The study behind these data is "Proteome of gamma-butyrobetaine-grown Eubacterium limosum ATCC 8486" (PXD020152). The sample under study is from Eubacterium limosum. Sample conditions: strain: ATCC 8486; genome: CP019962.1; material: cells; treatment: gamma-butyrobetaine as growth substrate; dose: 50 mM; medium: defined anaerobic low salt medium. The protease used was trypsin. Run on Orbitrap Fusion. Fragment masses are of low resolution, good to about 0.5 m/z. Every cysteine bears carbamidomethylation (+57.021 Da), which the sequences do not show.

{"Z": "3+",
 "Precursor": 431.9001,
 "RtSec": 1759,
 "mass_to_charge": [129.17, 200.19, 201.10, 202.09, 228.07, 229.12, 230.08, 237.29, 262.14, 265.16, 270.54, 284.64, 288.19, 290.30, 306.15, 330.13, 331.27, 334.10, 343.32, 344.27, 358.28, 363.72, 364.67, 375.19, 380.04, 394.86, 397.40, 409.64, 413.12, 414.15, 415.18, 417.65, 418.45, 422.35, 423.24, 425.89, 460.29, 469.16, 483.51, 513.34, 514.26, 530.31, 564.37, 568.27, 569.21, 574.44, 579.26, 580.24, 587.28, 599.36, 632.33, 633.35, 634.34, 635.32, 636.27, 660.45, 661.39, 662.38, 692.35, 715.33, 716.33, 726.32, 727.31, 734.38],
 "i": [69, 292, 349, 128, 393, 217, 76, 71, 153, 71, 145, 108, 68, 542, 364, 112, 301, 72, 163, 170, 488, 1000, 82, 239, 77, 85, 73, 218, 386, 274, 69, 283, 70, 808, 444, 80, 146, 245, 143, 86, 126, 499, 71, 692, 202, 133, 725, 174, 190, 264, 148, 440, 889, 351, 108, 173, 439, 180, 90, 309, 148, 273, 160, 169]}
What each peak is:
y2 262.14
y3 375.19
y5 579.26
y5(2+) 290.30
y6 726.32
y6(2+) 363.72
y7(2+) 413.12
b5 469.16
b6 568.27
b6(2+) 284.64
b7 715.33
b7(2+) 358.28
b9(2+) 460.29
y1-H2O 129.17
b11(2+) or y11-H2O(2+) 574.44
p-H2O(3+) 425.89
b6+i 569.21
y5+i 580.24
b7+i 716.33
y6+i 727.31
Peptide: KPDGAVFFGLDK
Estimated probability: 0.99
Competing matches: nothing close
Chemical formula: C61H92N14O17
Precursor error: +1.5 ppm
Share of listed intensity explained: 39%
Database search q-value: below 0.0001
Precursor neutral mass: 1292.678 Da
Order taken from the database: K1-A5, F8-G9, D11-K12